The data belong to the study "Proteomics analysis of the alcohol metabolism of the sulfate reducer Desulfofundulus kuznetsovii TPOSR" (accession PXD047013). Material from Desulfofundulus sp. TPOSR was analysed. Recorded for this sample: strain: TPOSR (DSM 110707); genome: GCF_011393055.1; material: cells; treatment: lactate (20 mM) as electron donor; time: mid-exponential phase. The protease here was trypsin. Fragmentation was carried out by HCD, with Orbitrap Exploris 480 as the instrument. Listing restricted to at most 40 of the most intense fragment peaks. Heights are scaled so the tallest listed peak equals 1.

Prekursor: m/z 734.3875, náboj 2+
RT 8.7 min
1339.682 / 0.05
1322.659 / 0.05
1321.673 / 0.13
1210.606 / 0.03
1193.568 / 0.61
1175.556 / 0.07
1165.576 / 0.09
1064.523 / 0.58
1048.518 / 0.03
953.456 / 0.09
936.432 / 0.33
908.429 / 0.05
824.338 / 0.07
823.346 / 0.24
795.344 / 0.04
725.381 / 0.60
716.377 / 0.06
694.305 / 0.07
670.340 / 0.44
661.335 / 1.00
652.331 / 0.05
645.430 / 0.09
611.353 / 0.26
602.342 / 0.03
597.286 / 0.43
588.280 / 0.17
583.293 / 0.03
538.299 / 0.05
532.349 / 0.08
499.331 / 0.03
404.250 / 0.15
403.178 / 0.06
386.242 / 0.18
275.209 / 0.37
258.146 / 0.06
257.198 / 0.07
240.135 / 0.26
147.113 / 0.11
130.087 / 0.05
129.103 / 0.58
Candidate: MDRYQELKEKK (confidence 0.99)
Modifications: none; Monoisotopic mass: 1466.7551 Da; Precursor error: +3.6 ppm; Share of listed intensity explained: 88%; Cleavages seen: 8 of 10
Matched peaks: 129.103 is y1-H2O+ | 130.087 is y1-NH3+ | 147.113 is y1+ | 240.135 is int(KE-H2O) | 257.198 is y2-H2O+ | 258.146 is int(KE) | 275.209 is y2+ | 386.242 is y3-H2O+ | 403.178 is b3+ | 404.250 is y3+ | 532.349 is y4+ | 588.280 is b9-H2O++ | 597.286 is b9++ | 602.342 is y9-H2O++ | 611.353 is y9++ | 645.430 is y5+ | 652.331 is b10-H2O++ | 661.335 is b10++ | 694.305 is b5+ | 725.381 is precursor-H2O++ | 795.344 is a6+ | 823.346 is b6+ | 908.429 is a7+ | 936.432 is b7+ | 1064.523 is b8+ | 1165.576 is a9+ | 1175.556 is b9-H2O+ | 1193.568 is b9+ | 1321.673 is b10+